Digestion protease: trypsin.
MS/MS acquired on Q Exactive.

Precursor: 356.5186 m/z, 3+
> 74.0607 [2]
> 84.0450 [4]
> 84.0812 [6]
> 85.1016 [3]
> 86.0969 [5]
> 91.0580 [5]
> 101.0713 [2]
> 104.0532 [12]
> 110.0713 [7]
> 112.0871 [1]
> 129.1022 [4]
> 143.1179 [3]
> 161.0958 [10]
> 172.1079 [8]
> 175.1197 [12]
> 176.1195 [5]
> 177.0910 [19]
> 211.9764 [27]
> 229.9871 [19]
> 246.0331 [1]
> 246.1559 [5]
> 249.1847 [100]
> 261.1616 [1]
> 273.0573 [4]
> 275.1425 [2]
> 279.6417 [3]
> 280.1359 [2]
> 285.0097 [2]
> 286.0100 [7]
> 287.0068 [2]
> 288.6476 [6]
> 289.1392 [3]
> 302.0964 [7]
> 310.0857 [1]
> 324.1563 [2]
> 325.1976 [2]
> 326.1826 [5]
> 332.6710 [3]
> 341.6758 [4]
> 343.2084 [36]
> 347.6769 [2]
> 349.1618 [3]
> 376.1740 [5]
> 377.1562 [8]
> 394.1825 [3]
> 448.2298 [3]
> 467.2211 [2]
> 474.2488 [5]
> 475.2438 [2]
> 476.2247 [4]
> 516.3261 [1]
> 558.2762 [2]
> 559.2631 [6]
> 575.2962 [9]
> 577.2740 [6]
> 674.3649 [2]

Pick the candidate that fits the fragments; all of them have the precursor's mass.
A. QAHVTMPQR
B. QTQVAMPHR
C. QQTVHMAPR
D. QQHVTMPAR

D, i.e. QQHVTMPAR.

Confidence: 0.99
Fragment ions: 74.0607 -> imm T, 84.0450 -> imm Q-17, 101.0713 -> a1, 104.0532 -> imm M, 110.0713 -> imm H, 112.0871 -> imm R-17, 172.1079 -> y3^2, 175.1197 -> y1, 246.1559 -> y2, 279.6417 -> y5-17^2, 288.6476 -> b5-18^2, 289.1392 -> b5-17^2, 325.1976 -> y3-18, 326.1826 -> y3-17, 343.2084 -> y3, 376.1740 -> b3-18, 377.1562 -> b3-17, 394.1825 -> b3, 474.2488 -> y4, 475.2438 -> b4-18, 476.2247 -> b4-17, 575.2962 -> y5, 577.2740 -> b5-17, 674.3649 -> y6